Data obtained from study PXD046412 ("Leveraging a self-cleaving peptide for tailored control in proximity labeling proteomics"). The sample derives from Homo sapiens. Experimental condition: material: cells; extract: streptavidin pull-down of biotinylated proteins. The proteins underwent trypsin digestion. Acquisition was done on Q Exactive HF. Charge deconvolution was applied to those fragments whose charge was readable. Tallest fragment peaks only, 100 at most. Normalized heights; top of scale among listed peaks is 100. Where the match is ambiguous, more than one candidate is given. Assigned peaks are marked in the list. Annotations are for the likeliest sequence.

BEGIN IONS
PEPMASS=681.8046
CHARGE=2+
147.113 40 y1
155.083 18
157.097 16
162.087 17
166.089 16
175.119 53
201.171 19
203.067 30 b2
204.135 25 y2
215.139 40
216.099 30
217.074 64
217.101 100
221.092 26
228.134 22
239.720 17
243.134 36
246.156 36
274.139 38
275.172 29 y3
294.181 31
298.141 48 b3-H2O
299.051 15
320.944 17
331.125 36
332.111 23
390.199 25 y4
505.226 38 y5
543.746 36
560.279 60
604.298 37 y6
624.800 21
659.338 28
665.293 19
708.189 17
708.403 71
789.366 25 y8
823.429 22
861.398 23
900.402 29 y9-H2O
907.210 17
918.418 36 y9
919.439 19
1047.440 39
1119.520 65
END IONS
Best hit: DSLEEGQVDDAGK
Chance of being right: 0.99
Modifications: none; Elemental formula: C54H87N15O26; Monoisotopic mass: 1361.5947 Da; Intensity explained: 25%; Backbone bonds with an ion: 9 of 12; Source protein: Transmembrane and coiled-coil domains protein 1 (TMCC1, O94876); Protein's organism: Homo sapiens